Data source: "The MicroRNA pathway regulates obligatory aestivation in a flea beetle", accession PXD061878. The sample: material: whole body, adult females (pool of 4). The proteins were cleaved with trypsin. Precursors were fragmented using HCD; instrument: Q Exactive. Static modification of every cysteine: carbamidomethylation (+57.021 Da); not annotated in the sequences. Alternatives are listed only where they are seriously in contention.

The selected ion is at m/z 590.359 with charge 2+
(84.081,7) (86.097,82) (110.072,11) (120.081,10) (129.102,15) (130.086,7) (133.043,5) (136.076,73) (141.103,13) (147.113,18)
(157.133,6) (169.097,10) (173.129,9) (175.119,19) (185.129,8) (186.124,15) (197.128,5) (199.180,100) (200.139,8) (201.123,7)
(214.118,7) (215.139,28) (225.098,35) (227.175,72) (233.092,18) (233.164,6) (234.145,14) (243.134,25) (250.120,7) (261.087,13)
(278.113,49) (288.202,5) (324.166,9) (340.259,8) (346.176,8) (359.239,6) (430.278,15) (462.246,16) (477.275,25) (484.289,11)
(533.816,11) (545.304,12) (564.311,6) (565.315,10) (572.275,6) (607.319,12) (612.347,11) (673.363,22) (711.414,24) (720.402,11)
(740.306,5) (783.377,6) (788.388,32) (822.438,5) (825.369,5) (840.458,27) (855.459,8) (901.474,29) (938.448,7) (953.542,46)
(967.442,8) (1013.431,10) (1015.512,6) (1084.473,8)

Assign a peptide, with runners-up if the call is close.
1. LLLQ[Deamidated]VQHISK (99%)

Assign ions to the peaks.
ion	m/z
immonium K-NH3	84.081
immonium L/I	86.097
immonium H	110.072
y1-H2O	129.102
y1-NH3	130.086
y1	147.113
int IS-CO	173.129
a2	199.180
int IS	201.123
int LQ[Deamidated]-CO	215.139
b2	227.175
y2	234.145
int LQ[Deamidated]	243.134
b3	340.259
y8^2	477.275
y4	484.289
y9^2	533.816
y5	612.347
y6	711.414
y7	840.458
y8	953.542

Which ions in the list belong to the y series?
y1, y2, y4, y5, y6, y7, y8 and y9.